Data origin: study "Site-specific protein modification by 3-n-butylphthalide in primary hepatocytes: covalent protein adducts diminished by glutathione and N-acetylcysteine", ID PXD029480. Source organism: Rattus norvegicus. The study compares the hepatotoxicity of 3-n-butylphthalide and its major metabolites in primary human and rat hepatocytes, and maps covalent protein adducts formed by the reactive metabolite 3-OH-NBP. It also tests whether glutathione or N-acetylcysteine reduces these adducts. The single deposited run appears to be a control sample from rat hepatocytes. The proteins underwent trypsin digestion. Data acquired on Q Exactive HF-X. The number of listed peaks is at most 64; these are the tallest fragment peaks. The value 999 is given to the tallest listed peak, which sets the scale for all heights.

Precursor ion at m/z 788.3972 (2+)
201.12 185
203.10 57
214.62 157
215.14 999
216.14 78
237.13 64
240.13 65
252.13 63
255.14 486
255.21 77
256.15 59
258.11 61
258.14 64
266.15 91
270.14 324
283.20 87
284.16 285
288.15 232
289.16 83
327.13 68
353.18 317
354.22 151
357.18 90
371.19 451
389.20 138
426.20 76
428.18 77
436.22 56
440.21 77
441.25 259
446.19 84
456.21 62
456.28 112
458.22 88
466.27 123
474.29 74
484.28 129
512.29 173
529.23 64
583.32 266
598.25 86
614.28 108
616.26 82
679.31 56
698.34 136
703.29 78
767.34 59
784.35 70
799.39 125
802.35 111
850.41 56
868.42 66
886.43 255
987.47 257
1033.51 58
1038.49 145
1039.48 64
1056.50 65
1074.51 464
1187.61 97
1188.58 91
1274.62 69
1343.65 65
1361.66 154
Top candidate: TLSSLSTSTDAASVVH (secure, 99%)
Modifications: none
Elemental formula: C65H110N18O27
Precursor mass error: +0.7 ppm
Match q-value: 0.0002
Source protein: Hydroxyacyl-coenzyme A dehydrogenase, mitochondrial (Hadh, Q9WVK7)
Residues: 96-111
Observed mass: 1574.780 Da
Stretches of unproven order: T1-L2, V14-H16
Annotation: b2 at 215.14; DAA internal at 258.11; b3-H2O at 284.16; y3 at 354.22; b4-H2O at 371.19; b4 at 389.20; y4 at 441.25; b5-H2O at 484.28; y5 at 512.29; y6 at 583.32; y7 at 698.34; y8 at 799.39; y9-H2O at 868.42; y9 at 886.43; y10 at 987.47; y11-H2O at 1056.50; y11 at 1074.51; y12 at 1187.61; y13 at 1274.62; y14-H2O at 1343.65; y14 at 1361.66